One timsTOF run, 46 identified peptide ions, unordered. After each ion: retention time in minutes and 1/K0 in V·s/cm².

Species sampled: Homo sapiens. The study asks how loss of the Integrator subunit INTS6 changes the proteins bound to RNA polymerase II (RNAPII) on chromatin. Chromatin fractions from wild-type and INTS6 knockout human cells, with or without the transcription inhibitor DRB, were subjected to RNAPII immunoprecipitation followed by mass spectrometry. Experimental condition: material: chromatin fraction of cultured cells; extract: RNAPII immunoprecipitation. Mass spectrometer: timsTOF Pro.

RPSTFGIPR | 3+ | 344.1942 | 15.6 min | 0.650
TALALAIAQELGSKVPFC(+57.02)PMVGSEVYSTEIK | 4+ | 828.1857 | 42.8 min | 1.074
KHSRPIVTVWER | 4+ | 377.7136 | 14.4 min | 0.732
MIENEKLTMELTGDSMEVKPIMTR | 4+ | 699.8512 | 30.3 min | 0.966
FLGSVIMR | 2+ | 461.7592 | 26.9 min | 0.786
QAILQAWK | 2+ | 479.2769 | 23.8 min | 0.790
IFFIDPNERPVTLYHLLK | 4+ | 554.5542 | 37.4 min | 0.847
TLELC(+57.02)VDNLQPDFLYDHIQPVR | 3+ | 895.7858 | 39.8 min | 0.955
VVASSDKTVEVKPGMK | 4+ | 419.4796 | 10.4 min | 0.756
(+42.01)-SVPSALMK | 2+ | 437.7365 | 26.9 min | 0.760
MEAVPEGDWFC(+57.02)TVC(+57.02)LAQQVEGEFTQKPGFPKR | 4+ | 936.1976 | 42.4 min | 1.035
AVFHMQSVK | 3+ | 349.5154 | 14.4 min | 0.711
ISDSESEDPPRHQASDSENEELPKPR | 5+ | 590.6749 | 11.3 min | 0.864
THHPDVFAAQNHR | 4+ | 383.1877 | 8.0 min | 0.702
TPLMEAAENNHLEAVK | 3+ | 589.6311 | 21.2 min | 0.871
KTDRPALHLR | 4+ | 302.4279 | 8.9 min | 0.636
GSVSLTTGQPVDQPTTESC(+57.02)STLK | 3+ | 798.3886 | 20.4 min | 0.925
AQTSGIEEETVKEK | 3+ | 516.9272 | 10.3 min | 0.807
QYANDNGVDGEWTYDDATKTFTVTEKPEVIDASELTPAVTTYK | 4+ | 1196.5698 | 34.2 min | 1.171
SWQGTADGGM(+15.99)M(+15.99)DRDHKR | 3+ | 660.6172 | 6.6 min | 0.863
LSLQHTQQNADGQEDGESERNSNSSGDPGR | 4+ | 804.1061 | 10.4 min | 0.907
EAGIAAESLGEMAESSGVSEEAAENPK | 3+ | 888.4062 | 29.6 min | 1.071
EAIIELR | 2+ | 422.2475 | 22.4 min | 0.778
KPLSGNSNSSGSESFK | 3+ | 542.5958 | 8.3 min | 0.808
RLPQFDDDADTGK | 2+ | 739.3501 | 15.9 min | 0.966
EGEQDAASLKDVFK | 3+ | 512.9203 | 22.6 min | 0.805
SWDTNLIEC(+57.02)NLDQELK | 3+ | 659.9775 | 36.2 min | 0.896
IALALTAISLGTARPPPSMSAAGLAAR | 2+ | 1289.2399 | 37.7 min | 1.432
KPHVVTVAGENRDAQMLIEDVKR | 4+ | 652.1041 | 21.4 min | 0.885
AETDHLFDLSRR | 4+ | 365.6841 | 20.1 min | 0.682
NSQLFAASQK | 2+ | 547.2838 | 14.7 min | 0.859
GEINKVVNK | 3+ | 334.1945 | 7.8 min | 0.658
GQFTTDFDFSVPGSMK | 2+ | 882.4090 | 34.4 min | 1.083
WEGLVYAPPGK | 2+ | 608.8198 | 26.6 min | 0.879
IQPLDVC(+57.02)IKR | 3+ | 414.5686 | 20.2 min | 0.717
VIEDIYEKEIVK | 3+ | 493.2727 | 22.1 min | 0.803
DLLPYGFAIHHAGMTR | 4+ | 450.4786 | 28.5 min | 0.795
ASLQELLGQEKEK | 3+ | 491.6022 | 24.2 min | 0.782
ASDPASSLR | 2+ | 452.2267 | 10.8 min | 0.783
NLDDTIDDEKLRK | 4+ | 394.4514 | 14.6 min | 0.692
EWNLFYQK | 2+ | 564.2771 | 30.6 min | 0.866
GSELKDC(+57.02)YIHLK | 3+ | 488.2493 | 16.9 min | 0.767
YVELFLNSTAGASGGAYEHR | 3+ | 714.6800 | 27.6 min | 0.972
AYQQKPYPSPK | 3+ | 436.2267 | 8.9 min | 0.764
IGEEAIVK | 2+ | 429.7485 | 14.4 min | 0.747
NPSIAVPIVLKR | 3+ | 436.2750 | 26.7 min | 0.763